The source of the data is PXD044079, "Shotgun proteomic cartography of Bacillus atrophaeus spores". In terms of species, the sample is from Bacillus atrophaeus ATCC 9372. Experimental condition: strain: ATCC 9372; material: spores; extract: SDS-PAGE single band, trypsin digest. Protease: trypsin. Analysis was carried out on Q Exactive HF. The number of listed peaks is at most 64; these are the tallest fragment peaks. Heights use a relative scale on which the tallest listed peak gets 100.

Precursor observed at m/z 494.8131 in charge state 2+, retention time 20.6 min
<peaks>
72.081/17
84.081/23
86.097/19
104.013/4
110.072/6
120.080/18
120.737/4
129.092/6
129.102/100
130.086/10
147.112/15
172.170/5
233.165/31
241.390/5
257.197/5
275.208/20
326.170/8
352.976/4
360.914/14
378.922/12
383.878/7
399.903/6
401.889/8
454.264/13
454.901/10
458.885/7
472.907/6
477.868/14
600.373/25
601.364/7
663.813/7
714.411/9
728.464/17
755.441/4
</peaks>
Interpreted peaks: y1 = 147.112 | y2 = 275.208 | y5 = 600.373 | y6 = 728.464 | b6 = 714.411 | y1-H2O = 129.102 | y1-NH3 = 130.086 | y2-H2O = 257.197 | a2 = 233.165 | int PID = 326.170 | int KPID = 454.264 | Imm-K-NH3 = 84.081 | Imm-L/I = 86.097 | Imm-F = 120.080
Possible peptides:
- FIKPIDKK 0.98
PTMs: none | Molecular formula: C48H81N11O11 | Precursor mass error: -0.1 ppm | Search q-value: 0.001 | Neutral mass: 987.612 Da